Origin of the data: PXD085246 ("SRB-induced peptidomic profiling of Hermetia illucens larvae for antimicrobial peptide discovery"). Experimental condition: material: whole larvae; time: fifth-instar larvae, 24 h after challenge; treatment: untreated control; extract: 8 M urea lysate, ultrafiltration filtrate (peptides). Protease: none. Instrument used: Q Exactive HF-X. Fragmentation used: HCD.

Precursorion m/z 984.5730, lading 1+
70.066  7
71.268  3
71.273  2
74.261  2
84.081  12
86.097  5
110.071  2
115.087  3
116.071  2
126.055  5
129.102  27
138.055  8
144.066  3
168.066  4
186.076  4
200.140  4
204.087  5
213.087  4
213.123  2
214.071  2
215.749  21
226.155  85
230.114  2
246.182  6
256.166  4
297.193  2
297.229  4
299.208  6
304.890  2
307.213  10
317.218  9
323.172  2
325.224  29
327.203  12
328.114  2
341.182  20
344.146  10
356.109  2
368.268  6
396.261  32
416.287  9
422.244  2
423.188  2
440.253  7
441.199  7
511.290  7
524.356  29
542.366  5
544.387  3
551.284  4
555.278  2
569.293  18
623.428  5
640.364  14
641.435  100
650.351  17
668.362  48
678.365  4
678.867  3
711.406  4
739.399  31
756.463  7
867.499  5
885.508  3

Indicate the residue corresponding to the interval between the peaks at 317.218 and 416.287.
Peak-to-peak difference 99.069; matches valine (V), residue mass 99.068.

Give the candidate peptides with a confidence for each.
LDDPKVAKV
Match confidence: 99%
Competing matches: n/a

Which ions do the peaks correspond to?
70.066 -> imm P, 84.081 -> imm K-NH3, 86.097 -> imm L/I, 200.140 -> internal-AK, 213.087 -> internal-DP, 226.155 -> internal-PK, 246.182 -> y2, 299.208 -> y3-H2O, 317.218 -> y3, 325.224 -> internal-PKV, 328.114 -> internal-DDP, 341.182 -> internal-DPK, 344.146 -> b3, 396.261 -> internal-PKVA, 416.287 -> y4, 423.188 -> b4-H2O, 440.253 -> internal-DPKV, 441.199 -> b4, 524.356 -> internal-PKVAK, 544.387 -> y5, 551.284 -> b5-H2O, 569.293 -> b5, 640.364 -> a6, 641.435 -> y6, 650.351 -> b6-H2O, 668.362 -> b6, 711.406 -> a7, 739.399 -> b7, 756.463 -> y7, 867.499 -> b8

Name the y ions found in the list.
y2, y3, y4, y5, y6 and y7.